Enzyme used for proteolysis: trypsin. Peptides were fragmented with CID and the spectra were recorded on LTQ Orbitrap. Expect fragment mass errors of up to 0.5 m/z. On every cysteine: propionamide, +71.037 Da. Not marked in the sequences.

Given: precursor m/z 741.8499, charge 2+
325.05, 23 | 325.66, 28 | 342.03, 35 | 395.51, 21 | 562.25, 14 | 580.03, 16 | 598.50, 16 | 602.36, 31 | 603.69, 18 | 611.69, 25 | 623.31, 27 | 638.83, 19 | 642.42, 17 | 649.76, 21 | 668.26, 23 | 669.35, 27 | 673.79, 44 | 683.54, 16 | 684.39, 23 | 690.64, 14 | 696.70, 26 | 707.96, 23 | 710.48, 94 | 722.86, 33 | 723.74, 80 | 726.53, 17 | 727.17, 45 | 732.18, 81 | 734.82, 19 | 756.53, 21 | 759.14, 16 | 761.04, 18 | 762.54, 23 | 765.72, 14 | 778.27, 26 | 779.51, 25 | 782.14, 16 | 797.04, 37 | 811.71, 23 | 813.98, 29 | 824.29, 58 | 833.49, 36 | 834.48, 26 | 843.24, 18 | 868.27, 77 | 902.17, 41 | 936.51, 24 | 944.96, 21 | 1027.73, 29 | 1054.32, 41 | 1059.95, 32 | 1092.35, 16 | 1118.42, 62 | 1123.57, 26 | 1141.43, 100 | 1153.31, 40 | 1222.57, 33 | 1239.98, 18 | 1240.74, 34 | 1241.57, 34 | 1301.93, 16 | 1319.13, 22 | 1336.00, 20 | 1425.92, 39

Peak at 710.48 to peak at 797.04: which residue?
The gap amounts to 86.56; the matching residue is serine (S) at residue mass 87.03.

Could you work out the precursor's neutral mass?
Result 1481.685 Da; calc: (m/z − 1.00728) × 2.

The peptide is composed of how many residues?
A total of 15 residues.

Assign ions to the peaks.
623.31	y6
710.48	y7
797.04	y8
868.27	y9
1054.32	y10
1141.43	y11
1240.74	y12
342.03	b4
325.05	b4-NH3
668.26	b7-H2O
843.24	b9-NH3

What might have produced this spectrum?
{"GNAVSWASSGQSGFK": "near certain, 99%"}

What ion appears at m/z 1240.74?
The ion observed at m/z 1240.74 is y12. It represents the last 12 residues (VSWASSGQSGFK), charge 1+.

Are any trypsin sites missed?
There are none.

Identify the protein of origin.
Small ribosomal subunit protein uS11 (rpsK, A0ABQ0E9H2), residues 39 to 53.

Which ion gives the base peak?
The ion y11 gives the peak at m/z 1141.43; it corresponds to the last 11 residues (SWASSGQSGFK), charge 1+.